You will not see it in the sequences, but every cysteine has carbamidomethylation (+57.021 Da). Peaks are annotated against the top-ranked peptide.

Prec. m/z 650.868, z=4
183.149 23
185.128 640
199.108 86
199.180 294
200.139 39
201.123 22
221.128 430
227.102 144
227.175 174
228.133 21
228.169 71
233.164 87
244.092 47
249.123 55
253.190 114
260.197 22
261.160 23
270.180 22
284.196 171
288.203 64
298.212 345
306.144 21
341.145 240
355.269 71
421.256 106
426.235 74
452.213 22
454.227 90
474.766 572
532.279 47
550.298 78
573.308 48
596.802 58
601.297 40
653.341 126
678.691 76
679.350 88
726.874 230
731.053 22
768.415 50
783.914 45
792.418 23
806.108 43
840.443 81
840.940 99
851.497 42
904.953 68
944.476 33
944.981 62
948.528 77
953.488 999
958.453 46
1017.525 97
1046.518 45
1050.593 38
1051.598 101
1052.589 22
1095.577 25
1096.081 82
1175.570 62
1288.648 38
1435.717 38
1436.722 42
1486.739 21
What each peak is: 421.26 y3 +FVR; 550.30 y4 +E; 948.53 y7 +LRE; 474.77 y7 2+; 532.28 y8 2+ +D; 596.80 y9 2+ +E; 653.34 y10 2+ +I; 726.87 y11 2+ +F; 840.44 y13 2+ +NI; 904.95 y14 2+ +E; 953.49 y15 2+ +P; 1017.53 y16 2+ +K; 678.69 y16 3+; 1095.58 y18 2+ +GV; 768.42 y19 3+ +L; 806.11 y20 3+ +L; 185.13 b2 +AL; 298.21 b3 +L; 1046.52 y8-NH3; 1175.57 y9-NH3; 1288.65 y10-NH3; 1435.72 y11-NH3; 944.48 y15-H2O 2+; 944.98 y15-NH3 2+; 199.11 internal PE-CO; 199.18 internal LL-CO; 200.14 internal NI-CO; 227.10 internal PE; 227.18 internal LL; 228.13 internal NI; 228.17 internal VK; 233.16 internal IF-CO; 244.09 internal EN; 261.16 internal IF; 270.18 internal LGV; 284.20 internal LLG; 341.15 internal PEN; 454.23 internal PENI; 601.30 internal PENIF; 840.94 y13 2+ isotope; 1436.72 y11-NH3 isotope
Rank 1: ALLLGVKPENIFIEDLREEFVR
Probability correct: 0.99
Mods: none | Formula: C120H194N30O34 | Calculated monoisotopic mass: 2599.4374 Da | Bonds covered: 14 of 21 | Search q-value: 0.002 | Order not shown by the fragments: A1-L2, G5-V6, N10-I11, L16-E18, F20-R22

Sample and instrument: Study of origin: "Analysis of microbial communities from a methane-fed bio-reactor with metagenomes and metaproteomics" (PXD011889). The sample: organism: bioreactor microbial community (Methylocystis, Pseudoxanthomonas, Meiothermus); treatment: methane with selenate as electron acceptor. Digestion: trypsin. Instrument: Q Exactive Plus (fragmentation by HCD).